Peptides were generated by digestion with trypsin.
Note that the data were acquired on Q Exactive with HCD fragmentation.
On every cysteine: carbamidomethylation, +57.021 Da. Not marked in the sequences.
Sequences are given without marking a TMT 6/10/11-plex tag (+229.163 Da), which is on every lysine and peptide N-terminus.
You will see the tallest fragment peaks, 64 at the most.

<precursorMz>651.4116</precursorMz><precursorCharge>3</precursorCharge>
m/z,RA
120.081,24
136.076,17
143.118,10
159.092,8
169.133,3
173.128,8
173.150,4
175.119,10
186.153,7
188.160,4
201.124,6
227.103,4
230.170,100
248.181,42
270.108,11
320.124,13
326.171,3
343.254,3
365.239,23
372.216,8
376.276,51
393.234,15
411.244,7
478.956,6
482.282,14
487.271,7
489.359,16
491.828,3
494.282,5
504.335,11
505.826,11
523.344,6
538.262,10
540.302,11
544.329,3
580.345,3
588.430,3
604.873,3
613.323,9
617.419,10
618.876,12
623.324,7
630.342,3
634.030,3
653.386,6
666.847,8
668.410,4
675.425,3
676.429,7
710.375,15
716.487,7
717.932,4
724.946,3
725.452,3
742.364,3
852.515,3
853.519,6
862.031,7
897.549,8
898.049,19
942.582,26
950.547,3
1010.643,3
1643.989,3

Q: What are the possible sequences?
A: YFLKPEVLQK [99%]

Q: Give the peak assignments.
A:
mz,ion
376.276,y1
504.335,y2
617.419,y3
716.487,y4
942.582,y6
393.234,b1
540.302,b2
653.386,b3
1010.643,b4
505.826,b4^2+
618.876,b6^2+
668.410,b7^2+
724.946,b8^2+
365.239,a1
326.171,int(PEV)
120.081,immonium F
136.076,immonium Y
230.170,whole tag
725.452,b8^2+ 13C

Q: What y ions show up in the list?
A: y1, y2, y3, y4 and y6.

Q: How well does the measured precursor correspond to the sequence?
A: Error in ppm: +0.7 (calculated m/z 651.4111).

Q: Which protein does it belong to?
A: Neutral cholesterol ester hydrolase 1 (NCEH1, Q6PIU2), residues 168 to 177.